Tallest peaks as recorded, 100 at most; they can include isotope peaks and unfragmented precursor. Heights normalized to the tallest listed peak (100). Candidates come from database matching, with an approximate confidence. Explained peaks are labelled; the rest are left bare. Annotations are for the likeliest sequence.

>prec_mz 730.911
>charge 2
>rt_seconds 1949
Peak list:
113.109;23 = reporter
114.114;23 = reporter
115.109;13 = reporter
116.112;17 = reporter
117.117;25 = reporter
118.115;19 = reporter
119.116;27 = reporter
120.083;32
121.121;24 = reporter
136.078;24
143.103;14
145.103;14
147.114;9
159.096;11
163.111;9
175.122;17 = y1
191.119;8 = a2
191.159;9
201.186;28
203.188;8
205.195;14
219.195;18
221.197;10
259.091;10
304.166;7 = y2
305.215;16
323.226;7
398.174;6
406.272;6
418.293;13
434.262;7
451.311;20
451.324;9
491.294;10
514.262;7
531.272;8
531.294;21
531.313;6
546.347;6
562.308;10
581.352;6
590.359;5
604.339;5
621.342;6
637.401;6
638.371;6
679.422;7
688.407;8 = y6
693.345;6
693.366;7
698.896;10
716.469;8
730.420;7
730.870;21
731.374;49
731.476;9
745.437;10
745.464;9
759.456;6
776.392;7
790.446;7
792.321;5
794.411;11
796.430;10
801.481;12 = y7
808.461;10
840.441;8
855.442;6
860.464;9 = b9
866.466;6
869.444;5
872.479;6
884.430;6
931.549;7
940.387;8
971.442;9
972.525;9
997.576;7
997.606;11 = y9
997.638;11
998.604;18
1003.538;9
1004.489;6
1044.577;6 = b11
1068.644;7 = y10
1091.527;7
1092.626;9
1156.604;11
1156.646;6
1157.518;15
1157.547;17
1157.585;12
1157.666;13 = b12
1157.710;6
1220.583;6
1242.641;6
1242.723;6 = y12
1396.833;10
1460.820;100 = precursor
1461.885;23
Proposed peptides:
#1 AFSSAPVISLAIER (confidence 0.85)
Mods: none
Calculated monoisotopic mass: 1459.8035 Da
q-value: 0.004

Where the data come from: Derived from Arachis hypogaea. Recorded for this sample: run type: fraction series; material: shell; extract: high-pH reversed-phase peptide fraction; itraq channels: mixed treatment conditions. Digestion protease: trypsin. The measurements were made on TripleTOF 5600.